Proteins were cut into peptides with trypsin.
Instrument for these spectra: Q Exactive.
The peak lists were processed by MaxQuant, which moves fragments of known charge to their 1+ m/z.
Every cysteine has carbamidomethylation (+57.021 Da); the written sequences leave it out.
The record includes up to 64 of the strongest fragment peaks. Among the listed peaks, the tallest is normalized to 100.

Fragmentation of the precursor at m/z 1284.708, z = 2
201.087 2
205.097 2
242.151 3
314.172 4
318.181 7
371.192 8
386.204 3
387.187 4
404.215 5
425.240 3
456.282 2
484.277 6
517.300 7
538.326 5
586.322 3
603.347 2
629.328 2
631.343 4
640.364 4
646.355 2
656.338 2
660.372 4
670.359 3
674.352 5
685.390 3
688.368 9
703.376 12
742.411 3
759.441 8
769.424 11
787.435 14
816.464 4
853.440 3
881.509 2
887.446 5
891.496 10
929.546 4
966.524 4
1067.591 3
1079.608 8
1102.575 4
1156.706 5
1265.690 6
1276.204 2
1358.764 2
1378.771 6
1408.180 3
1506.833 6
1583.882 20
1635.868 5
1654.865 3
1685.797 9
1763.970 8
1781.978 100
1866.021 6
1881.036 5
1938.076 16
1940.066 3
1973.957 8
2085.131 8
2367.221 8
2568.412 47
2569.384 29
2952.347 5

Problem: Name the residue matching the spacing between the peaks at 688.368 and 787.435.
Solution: The residue mass of valine (V) is 99.068, which matches the gap of 99.067.

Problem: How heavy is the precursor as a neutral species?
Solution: 2567.401 Da, i.e. (m/z − 1.00728) × 2.

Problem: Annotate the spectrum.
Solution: 1781.98 = y(15), 2568.41 = p, 1583.88 = y(13), 1938.08 = y(17), 787.44 = b(8), 703.38 = y(5), 769.42 = b(8)-H2O, 891.50 = y(15)++, 688.37 = b(7), 759.44 = a(8), 371.19 = b(4), 2085.13 = y(18), 1763.97 = y(15)-H2O, 318.18 = internal LFG, 517.30 = y(4), 1866.02 = b(18), 484.28 = b(5), 404.22 = y(3), 1881.04 = y(16), 1156.71 = y(9), 816.46 = y(6), 387.19 = y(3)-NH3, 929.55 = y(7), 314.17 = internal LAE, 631.34 = b(6), 660.37 = a(7), 670.36 = b(7)-H2O, 386.20 = y(3)-H2O, 242.15 = b(3), 201.09 = internal AE, 603.35 = a(6), 456.28 = a(5), 1358.76 = y(11), 1276.20 = p-NH3++, 205.10 = internal FG

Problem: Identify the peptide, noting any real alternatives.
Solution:
* GLAELFGVPTPQSDKVLLWIQEK | firm